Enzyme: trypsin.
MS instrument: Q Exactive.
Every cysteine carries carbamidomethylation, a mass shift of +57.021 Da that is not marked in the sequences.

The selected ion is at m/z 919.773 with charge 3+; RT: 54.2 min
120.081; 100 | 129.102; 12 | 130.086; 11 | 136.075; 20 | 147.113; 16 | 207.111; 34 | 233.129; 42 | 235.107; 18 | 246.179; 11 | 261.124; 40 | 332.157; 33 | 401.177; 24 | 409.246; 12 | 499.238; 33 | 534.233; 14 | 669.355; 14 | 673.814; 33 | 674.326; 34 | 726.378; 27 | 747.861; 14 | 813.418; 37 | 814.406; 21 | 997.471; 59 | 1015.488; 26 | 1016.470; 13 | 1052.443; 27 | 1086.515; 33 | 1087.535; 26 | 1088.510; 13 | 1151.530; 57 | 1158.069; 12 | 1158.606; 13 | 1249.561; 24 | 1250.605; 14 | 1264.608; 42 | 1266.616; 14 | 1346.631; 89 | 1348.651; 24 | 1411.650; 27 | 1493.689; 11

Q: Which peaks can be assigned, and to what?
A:
147.113	y1+ +K
246.179	y2+ +V
409.246	y3+ +Y
669.355	y5+ +PY
726.378	y6+ +G
813.418	y7+ +S
1015.488	y8+ +W(+15.99)
1086.515	y9+ +A
1249.561	y10+ +Y
1346.631	y11+ +P
673.814	y11++
1493.689	y12+ +F
235.107	b2+ +SF
1052.443	b10+
1151.530	b11+ +V
1264.608	b12+ +I
1411.650	b13+ +F
1016.470	b18++
129.102	y1-H2O+
130.086	y1-NH3+
997.471	y8-H2O+
499.238	y8-H2O++
207.111	a2+
233.129	int PY-CO
261.124	int PY
332.157	int PYA
534.233	int PYAW(+15.99)
120.081	imm. F
136.075	imm. Y

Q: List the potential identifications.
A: SFTAEDGKSEVIFPYAW(+15.99)SGPYYVK, high, 90%